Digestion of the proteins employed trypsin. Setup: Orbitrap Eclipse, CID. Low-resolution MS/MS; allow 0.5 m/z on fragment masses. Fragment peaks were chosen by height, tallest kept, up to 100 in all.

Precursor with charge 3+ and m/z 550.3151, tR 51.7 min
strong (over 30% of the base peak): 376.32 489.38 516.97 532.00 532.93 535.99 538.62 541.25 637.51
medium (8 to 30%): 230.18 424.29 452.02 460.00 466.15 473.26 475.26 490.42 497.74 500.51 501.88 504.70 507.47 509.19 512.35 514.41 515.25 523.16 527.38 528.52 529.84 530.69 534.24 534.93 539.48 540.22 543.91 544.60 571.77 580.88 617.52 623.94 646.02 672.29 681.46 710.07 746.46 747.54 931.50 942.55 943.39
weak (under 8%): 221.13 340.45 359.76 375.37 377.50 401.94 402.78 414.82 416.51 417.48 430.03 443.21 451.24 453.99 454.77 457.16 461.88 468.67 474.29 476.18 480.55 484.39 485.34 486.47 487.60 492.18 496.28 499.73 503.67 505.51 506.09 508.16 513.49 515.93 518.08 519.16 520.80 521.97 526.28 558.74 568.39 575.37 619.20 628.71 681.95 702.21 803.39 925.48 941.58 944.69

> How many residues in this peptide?
Number of residues: 10.

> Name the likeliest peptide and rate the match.
* (+229.16)-ELAEMQTQLK(+229.16), probability 99%

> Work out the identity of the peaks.
376.32  y1
377.50  y1 iso1
466.15  b6++
489.38  y2
490.42  y2 iso1
516.97  b7++
544.60  p-H2O+++
617.52  y3
637.51  b9++
646.02  y9++
672.29  b4
803.39  b5
931.50  b6

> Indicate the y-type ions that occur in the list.
y1, y2, y3 and y9.